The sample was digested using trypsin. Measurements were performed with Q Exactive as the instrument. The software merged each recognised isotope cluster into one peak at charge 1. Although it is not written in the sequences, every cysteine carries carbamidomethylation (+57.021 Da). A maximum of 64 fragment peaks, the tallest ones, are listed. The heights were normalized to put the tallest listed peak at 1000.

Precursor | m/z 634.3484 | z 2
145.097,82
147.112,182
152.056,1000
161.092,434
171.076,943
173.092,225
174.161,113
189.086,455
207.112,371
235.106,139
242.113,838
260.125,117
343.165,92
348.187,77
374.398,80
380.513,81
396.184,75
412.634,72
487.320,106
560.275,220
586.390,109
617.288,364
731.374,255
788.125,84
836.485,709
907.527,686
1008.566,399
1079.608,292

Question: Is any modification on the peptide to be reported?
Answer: Modifications to report: none.

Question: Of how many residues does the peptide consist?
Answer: Its length is 12 residues.

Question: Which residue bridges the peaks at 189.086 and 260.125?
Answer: Delta = 71.039; match: alanine (A) (residue mass 71.037).

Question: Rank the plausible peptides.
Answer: TSATASYVNLIK
Est. probability: 0.99

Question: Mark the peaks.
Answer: 171.08 (b2-H2O); 242.11 (b3-H2O); 836.49 (y7); 907.53 (y8); 189.09 (b2); 161.09 (a2); 1008.57 (y9); 1079.61 (y10); 173.09 (internal-AT); 147.11 (y1); 260.13 (b3); 586.39 (y5); 487.32 (y4); 343.17 (b4-H2O); 145.10 (internal-AT-CO)

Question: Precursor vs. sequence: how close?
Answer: m/z (calc) = 634.3483; error = +0.2 ppm.

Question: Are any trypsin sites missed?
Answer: No, none.

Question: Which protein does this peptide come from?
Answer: Malonyl-CoA decarboxylase, mitochondrial (mlcd-1, Q20048), residues 89 to 100.

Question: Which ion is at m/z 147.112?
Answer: At m/z 147.112: y1, corresponding to the last residue (K), charge 1+.